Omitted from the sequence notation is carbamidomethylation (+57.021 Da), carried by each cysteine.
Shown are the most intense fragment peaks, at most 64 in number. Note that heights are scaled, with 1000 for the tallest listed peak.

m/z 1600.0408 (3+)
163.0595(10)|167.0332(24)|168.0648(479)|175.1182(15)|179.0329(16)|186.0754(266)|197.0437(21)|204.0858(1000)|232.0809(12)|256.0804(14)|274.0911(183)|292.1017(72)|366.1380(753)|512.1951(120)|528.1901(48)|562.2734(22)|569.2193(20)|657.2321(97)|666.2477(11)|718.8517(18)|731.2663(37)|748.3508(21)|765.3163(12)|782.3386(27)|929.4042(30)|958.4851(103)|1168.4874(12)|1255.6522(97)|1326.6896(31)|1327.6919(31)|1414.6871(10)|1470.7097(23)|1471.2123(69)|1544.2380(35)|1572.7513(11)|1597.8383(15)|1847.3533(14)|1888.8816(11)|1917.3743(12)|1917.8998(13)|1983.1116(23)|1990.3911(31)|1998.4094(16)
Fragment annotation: no ion series assigned
Suggested sequence: no reliable match
Observed mass: 4797.101 Da

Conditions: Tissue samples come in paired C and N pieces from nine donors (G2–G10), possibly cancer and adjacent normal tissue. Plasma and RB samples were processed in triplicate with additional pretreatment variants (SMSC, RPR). Digestion: trypsin. MS/MS fragmentation: HCD.